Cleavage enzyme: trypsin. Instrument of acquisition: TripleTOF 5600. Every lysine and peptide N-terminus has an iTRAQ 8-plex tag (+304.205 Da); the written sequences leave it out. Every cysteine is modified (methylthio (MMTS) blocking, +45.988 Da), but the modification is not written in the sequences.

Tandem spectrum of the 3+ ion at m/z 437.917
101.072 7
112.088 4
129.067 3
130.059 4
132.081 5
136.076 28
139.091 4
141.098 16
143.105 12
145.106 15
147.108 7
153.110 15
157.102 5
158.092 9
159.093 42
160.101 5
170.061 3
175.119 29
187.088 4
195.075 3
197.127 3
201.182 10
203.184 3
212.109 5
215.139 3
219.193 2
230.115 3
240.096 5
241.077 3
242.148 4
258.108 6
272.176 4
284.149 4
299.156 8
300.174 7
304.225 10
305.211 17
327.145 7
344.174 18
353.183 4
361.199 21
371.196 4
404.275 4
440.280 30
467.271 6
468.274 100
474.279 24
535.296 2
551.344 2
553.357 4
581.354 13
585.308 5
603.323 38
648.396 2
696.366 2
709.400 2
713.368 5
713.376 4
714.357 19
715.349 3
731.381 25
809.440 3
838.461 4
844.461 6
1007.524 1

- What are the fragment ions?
  468.274: b1, 159.093: Imm-W, 603.323: y4, 440.280: a1, 175.119: y1, 136.076: Imm-Y, 731.381: y5, 474.279: y3, 361.199: y2, 714.357: y5-NH3, 344.174: y2-NH3, 305.211: intact tag, 581.354: b2, 158.092: y1-NH3, 101.072: Imm-Q, 844.461: y6, 258.108: internal QE, 240.096: internal QE-H2O, 585.308: y4-H2O, 838.461: b4, 713.376: y5-H2O, 112.088: Imm-R-NH3, 553.357: a2, 242.148: internal IQ

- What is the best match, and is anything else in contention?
  YIQELWR
Match confidence: very high

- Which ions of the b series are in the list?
  b1, b2 and b4.

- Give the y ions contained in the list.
  y1, y2, y3, y4, y5 and y6.

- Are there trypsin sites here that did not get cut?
  Count: 0.

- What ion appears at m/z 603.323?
  The peak at m/z 603.323 is assigned to y4, which represents the last 4 residues (ELWR), charge 1+.